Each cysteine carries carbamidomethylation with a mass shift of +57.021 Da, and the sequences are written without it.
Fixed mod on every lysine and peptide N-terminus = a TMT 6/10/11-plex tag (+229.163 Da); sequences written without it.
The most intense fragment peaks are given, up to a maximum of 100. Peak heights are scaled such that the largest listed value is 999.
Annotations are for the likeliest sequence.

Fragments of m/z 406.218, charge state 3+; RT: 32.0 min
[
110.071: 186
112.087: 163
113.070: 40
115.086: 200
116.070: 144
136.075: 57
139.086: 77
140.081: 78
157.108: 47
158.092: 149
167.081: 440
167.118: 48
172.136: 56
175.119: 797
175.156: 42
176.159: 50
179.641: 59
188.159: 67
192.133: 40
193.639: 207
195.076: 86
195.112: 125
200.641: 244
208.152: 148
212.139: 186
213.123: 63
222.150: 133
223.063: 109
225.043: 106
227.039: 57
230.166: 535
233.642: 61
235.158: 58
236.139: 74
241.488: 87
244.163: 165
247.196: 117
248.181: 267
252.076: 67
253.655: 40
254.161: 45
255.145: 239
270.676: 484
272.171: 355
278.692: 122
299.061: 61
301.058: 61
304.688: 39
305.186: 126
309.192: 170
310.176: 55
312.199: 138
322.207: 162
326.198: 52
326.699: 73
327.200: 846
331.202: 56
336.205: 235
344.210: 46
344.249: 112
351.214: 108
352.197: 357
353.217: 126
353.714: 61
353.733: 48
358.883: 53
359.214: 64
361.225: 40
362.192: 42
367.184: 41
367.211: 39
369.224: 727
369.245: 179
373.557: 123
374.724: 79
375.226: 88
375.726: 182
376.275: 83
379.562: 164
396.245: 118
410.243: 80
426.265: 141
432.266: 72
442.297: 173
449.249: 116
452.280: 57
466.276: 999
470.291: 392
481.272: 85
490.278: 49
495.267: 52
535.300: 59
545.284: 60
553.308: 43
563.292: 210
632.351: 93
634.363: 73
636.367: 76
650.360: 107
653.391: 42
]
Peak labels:
* 466.276 = y4
* 327.200 = b4-H3PO4(2+)
* 175.119 = y1
* 369.224 = y3
* 352.197 = y3-NH3
* 272.171 = y2
* 255.145 = y2-NH3
* 193.639 = b1(2+)
* 375.726 = b5-H3PO4(2+)
* 112.087 = imm(R-NH3)
* 158.092 = y1-NH3
* 373.557 = p-H3PO4(3+)
* 449.249 = y4-NH3
* 351.214 = y3-H2O
* 650.360 = y6
* 632.351 = y6-H2O
* 233.642 = y4(2+)
* 535.300 = y5-H2O
* 235.158 = b2-H3PO4(2+)
* 157.108 = y1-H2O
* 254.161 = y2-H2O
* 553.308 = y5
* 653.391 = b4-H3PO4
* 367.184 = b4-H2O(2+)
Candidate: RT[Phospho]PSPPPR
Confidence in the match: 0.55
Other possibilities: RTPS[Phospho]PPPR [0.45]
Source protein: Serine/arginine repetitive matrix protein 1 (SRRM1, Q8IYB3) | Position in protein: 580-587 | Species: Homo sapiens

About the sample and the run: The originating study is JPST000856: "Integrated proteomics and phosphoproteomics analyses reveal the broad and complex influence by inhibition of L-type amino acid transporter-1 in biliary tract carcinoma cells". The sample material stems from Homo sapiens. The sample: strain: KKU-213; material: biliary tract cancer cells; extract: IMAC phosphopeptide enrichment. Proteolytic enzyme: trypsin. Instrument = Q Exactive.